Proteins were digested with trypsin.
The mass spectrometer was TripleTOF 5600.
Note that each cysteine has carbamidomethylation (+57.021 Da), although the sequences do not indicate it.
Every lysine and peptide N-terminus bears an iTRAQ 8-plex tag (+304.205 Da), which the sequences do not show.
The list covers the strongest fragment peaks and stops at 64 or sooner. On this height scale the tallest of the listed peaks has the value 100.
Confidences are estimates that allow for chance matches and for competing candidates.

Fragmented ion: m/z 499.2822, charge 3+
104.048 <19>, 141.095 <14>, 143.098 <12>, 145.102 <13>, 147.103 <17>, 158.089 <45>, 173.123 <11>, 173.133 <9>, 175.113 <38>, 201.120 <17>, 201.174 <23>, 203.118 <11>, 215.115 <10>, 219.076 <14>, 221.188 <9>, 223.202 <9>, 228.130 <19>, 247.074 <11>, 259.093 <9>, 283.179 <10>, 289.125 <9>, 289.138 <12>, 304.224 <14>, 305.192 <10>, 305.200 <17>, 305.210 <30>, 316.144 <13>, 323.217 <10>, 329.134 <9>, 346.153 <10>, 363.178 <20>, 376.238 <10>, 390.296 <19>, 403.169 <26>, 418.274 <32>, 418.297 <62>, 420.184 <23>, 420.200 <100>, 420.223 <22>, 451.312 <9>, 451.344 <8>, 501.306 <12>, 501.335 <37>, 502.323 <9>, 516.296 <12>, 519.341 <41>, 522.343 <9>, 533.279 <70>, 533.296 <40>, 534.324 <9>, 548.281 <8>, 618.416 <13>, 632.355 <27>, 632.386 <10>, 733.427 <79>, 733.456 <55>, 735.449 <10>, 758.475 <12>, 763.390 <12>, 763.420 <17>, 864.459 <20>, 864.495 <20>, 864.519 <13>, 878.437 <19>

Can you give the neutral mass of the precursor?
It is 1494.825 Da, since (m/z − 1.00728) × 3 gives that value.

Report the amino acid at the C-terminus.
R, arginine.

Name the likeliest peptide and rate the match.
1) ITVDMVLGGMR: 99%

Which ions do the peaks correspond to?
y3 at 363.178, y4 at 420.200, y5 at 533.279, y6 at 632.355, y7 at 763.390, y8 at 878.437, b1 at 418.297, b2 at 519.341, b3 at 618.416, b4 at 733.427, b5 at 864.495, y1-NH3 at 158.089, y2-NH3 at 289.138, y3-NH3 at 346.153, y4-NH3 at 403.169, b2-H2O at 501.335, a1 at 390.296, internal-DM at 247.074, tag ion at 305.210

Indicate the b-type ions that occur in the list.
b1, b2, b3, b4 and b5.

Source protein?
Citrate synthase (Ahy_B08g090967, A0A444Y174), residues 70 to 80 (other genes whose proteins hold it: 1).

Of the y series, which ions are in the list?
y3, y4, y5, y6, y7 and y8.

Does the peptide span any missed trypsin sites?
Zero.